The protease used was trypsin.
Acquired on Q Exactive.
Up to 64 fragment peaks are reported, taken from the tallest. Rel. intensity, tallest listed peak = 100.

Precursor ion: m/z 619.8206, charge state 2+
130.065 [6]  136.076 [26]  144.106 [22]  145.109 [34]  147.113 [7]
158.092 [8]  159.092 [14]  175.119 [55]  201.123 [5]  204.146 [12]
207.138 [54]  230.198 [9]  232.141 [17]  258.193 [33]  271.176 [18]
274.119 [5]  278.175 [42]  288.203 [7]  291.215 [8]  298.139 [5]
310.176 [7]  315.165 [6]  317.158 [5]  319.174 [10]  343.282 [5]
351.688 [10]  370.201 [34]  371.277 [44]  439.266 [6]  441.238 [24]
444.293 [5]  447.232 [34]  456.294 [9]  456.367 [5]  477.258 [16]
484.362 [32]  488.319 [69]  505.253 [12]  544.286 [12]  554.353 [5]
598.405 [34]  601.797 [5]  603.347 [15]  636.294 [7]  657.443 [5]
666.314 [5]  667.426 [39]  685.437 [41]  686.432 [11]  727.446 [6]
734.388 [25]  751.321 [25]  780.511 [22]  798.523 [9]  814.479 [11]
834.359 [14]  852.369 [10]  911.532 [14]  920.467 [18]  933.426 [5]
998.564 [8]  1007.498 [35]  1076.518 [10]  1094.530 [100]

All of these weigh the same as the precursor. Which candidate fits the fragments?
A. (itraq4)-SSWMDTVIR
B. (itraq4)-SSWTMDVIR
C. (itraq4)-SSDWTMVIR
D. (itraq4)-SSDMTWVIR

The answer is A. How many b and y ions does each candidate match? 13 for A, 9 for B, 7 for C and 7 for D.

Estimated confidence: very high, 99%
Peak annotations: 488.319 (y_4), 175.119 (y_1), 1007.498 (y_8), 145.109 (intact tag), 751.321 (b_5), 734.388 (y_6), 271.176 (y_2-NH3), 920.467 (y_7), 232.141 (b_1), 477.258 (a_3), 603.347 (y_5), 834.359 (b_6-H2O), 159.092 (immonium W), 505.253 (b_3), 204.146 (a_1), 852.369 (b_6), 319.174 (b_2), 158.092 (y_1-NH3), 288.203 (y_2), 636.294 (b_4), 933.426 (b_7-H2O)